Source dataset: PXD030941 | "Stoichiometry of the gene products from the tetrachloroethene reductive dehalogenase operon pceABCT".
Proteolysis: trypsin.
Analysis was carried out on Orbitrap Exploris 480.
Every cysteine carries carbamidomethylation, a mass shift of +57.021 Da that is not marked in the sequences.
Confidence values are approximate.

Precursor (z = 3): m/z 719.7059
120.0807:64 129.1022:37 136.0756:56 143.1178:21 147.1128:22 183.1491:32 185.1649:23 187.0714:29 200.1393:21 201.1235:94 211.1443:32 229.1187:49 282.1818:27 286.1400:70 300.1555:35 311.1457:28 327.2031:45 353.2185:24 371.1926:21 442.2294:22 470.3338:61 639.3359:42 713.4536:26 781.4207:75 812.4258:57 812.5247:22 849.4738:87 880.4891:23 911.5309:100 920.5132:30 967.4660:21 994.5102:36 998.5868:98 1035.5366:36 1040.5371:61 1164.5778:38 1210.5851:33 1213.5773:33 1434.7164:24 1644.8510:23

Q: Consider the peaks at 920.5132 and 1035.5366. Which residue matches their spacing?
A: Delta = 115.0234; match: aspartate (D) (residue mass 115.0269).

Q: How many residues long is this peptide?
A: Residue count: 21.

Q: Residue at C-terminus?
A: Lysine, written K.

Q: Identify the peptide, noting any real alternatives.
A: DALAAAPLAAQEDAPIYLTDK
Confidence in the match: 0.99
Not ruled out: none found

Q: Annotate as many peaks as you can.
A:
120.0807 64 n/a
129.1022 37 y1-H2O
136.0756 56 Imm-Y
143.1178 21 n/a
147.1128 22 y1
183.1491 32 n/a
185.1649 23 n/a
187.0714 29 b2
200.1393 21 n/a
201.1235 94 n/a
211.1443 32 n/a
229.1187 49 n/a
282.1818 27 int(APL)
286.1400 70 n/a
300.1555 35 b3
311.1457 28 n/a
327.2031 45 int(ALAA)
353.2185 24 int(AAPL)
371.1926 21 b4
442.2294 22 b5
470.3338 61 n/a
639.3359 42 y5
713.4536 26 n/a
781.4207 75 n/a
812.4258 57 n/a
812.5247 22 n/a
849.4738 87 y7
880.4891 23 n/a
911.5309 100 n/a
920.5132 30 y8
967.4660 21 n/a
994.5102 36 n/a
998.5868 98 n/a
1035.5366 36 y9
1040.5371 61 n/a
1164.5778 38 y10
1210.5851 33 n/a
1213.5773 33 n/a
1434.7164 24 y13
1644.8510 23 y15